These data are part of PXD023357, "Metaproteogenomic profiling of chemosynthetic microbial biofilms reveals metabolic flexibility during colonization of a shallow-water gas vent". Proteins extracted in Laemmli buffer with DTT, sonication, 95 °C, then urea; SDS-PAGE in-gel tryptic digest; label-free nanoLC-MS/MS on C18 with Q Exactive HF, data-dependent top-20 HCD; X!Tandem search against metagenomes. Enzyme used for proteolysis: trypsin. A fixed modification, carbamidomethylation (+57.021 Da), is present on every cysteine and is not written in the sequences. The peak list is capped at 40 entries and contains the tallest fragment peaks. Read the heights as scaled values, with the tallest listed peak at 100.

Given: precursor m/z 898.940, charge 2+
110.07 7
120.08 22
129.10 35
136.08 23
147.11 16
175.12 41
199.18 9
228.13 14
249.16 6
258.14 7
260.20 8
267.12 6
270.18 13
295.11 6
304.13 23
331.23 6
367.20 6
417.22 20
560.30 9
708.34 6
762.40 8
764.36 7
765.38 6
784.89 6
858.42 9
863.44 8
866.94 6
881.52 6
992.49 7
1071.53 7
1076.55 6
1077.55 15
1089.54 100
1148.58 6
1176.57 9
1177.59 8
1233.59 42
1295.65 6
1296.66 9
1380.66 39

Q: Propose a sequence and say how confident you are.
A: IGVM[Oxidation]FGSPETTTGGN[Deamidated]ALK
Confidence: 0.95

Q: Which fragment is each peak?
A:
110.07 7 ?
120.08 22 imm. F
129.10 35 y1-H2O
136.08 23 ?
147.11 16 y1
175.12 41 ?
199.18 9 ?
228.13 14 ?
249.16 6 ?
258.14 7 ?
260.20 8 y2
267.12 6 int M[Oxidation]F-CO
270.18 13 b3
295.11 6 int M[Oxidation]F
304.13 23 int GVM[Oxidation]
331.23 6 y3
367.20 6 ?
417.22 20 b4
560.30 9 y6
708.34 6 b7
762.40 8 y8
764.36 7 y15(2+)
765.38 6 ?
784.89 6 ?
858.42 9 ?
863.44 8 y9
866.94 6 prec-CH4SO(2+)
881.52 6 ?
992.49 7 y10
1071.53 7 y11-H2O
1076.55 6 ?
1077.55 15 ?
1089.54 100 y11
1148.58 6 ?
1176.57 9 y12
1177.59 8 ?
1233.59 42 y13
1295.65 6 ?
1296.66 9 ?
1380.66 39 y14

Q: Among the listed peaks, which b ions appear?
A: b3, b4 and b7.

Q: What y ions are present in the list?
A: y1, y2, y3, y6, y8, y9, y10, y11, y12, y13, y14 and y15.